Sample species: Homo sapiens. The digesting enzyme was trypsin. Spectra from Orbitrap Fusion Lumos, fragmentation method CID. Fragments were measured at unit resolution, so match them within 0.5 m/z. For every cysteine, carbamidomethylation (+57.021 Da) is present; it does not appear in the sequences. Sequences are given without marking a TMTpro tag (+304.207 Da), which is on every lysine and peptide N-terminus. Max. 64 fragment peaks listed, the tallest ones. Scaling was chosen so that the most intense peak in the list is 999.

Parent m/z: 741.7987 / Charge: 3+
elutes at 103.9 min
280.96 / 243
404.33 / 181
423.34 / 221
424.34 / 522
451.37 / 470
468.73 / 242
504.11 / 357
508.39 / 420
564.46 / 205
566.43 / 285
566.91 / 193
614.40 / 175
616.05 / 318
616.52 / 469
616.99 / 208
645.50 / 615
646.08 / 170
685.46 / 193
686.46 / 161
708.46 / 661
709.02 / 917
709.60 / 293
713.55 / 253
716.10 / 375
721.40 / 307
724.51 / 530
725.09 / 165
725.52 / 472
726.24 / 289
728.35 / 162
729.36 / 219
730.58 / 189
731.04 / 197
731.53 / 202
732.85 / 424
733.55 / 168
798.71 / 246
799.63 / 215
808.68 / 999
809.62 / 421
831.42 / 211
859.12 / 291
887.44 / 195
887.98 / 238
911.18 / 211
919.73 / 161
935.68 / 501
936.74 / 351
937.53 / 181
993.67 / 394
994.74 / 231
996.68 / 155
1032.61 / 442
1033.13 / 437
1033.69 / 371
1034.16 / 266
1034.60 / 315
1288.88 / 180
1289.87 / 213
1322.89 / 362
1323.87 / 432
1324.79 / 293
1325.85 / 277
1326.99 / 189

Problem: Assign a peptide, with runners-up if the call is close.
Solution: VPLALHPVVGQPFLK
P(correct): 0.99

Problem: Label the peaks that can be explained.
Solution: y1 at 451.37; y2 at 564.46; y4 at 808.68; y6 at 993.67; y9 at 1288.88; y10 2+ at 713.55; b1 at 404.33; b3 at 614.40; b4 at 685.46; b5 at 798.71; b6 at 935.68; b7 at 1032.61; b8 2+ at 566.43; b9 2+ at 616.05; b11 2+ at 708.46; b14 2+ at 887.44; y5-NH3 at 919.73; b6 2+ or y5 2+ at 468.73; y4 isotope at 809.62; y6 isotope at 994.74